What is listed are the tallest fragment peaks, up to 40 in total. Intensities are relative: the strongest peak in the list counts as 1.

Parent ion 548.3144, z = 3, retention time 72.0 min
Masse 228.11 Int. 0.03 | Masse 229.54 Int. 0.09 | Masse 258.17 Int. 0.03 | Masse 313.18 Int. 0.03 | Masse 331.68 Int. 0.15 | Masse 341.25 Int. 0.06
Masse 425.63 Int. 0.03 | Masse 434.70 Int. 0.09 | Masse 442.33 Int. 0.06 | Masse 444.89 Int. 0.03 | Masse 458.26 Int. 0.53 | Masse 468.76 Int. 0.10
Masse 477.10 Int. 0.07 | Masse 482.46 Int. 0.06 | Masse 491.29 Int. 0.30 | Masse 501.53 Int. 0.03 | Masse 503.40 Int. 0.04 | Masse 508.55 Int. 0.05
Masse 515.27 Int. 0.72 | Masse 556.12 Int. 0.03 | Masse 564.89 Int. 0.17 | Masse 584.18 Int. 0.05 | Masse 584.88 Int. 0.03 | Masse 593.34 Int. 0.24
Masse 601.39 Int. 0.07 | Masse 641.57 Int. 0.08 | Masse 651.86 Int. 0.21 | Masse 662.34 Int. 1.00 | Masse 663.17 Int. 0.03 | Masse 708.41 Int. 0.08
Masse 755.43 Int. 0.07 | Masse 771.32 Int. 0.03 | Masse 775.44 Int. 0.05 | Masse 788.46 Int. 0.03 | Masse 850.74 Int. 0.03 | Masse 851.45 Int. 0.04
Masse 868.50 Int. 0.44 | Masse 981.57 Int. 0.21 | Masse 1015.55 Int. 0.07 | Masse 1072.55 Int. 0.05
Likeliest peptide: GGLLTNAQLLFGPSVR [99%]
Precursor mass error: +0.7 ppm; Intensity explained: 87%; Bonds covered: 8 of 15; Taxon: Mus musculus; Neutral mass: 1641.921 Da; Order not fixed by the main ion series: G1-L3, N6-Q8, P13-R16
Labelled peaks: 228.11 b3, 229.54 y4^2, 258.17 y5^2, 313.18 a4, 331.68 y6^2, 341.25 b4, 434.70 b9^2, 442.33 b5, 444.89 y8^2, 458.26 y4, 482.46 b10-18^2, 491.29 b10^2, 515.27 y5, 564.89 b11^2, 593.34 b12^2, 601.39 y11^2, 651.86 y12^2, 662.34 y6, 663.17 y6 M+1, 708.41 y13^2, 755.43 b8, 775.44 y7, 851.45 b9-17, 868.50 b9, 981.57 b10

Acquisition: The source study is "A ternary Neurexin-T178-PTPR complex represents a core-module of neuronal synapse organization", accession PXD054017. The study covers Mus musculus and Rattus norvegicus. Recorded for this sample: material: brain membrane fraction; treatment: affinity purification with anti-NRX1-3; method: Orbitrap Elite, CID top10. enzyme=trypsin. Fragments were measured at unit resolution, so match them within 0.5 m/z.